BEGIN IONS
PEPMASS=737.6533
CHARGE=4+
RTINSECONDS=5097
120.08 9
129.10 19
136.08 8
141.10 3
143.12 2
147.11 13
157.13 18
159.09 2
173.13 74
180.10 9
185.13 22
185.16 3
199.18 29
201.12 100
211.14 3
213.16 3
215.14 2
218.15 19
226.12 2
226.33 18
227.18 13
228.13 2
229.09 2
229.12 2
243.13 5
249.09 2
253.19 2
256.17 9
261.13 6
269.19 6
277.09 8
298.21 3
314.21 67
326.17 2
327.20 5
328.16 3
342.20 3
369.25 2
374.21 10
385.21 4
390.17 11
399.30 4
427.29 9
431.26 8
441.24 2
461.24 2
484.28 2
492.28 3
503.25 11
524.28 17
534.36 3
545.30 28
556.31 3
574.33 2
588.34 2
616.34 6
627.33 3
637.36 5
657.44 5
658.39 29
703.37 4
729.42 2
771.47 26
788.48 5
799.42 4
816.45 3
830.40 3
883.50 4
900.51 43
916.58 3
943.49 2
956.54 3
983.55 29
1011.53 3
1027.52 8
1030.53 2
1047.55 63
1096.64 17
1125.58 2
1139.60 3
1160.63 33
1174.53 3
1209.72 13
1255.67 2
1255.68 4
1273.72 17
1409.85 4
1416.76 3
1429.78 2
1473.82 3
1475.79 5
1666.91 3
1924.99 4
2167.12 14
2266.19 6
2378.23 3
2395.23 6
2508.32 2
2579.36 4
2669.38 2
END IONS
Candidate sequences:
* IAIAALEVLEEEHLAENADKMGAILRK (prob. 0.90)
Molecular formula: C129H219N35O41S | Precursor mass error: -0.3 ppm | Matched intensity: 14% | Bonds covered: 15 of 26 | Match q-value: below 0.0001 | Order not fixed by the main ion series: I1-A2, H13-L14, A15-D19, G22-R26
What each peak is: 129.10 is y1-H2O | 147.11 is y1 | 157.13 is a2 | 185.13 is b2 | 298.21 is b3 | 369.25 is b4 | 657.44 is y6 | 788.48 is y7 | 916.58 is y8 | 1027.52 is y18^2 | 1416.76 is y13 | 1666.91 is y15 | 1924.99 is y17 | 2167.12 is y19 | 2266.19 is y20 | 2395.23 is y21 | 2508.32 is y22 | 2579.36 is y23
Likely also present: TVLIM[Oxidation]ELINNVAK (2+), giving 201.12 is b2 | 218.15 is y2 | 314.21 is b3 | 427.29 is b4 | 431.26 is y4 | 545.30 is y5 | 574.33 is b5 | 658.39 is y6 | 703.37 is b6 | 771.47 is y7 | 816.45 is b7 | 900.51 is y8 | 1047.55 is y9 | 1160.63 is y10 | 1273.72 is y11

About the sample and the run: Source species: Rattus norvegicus. Experimental condition: strain: Brown Norway; material: visual cortex; treatment: orchiectomy. Protein digestion was performed with trypsin. Analysis was carried out on Orbitrap Exploris 480.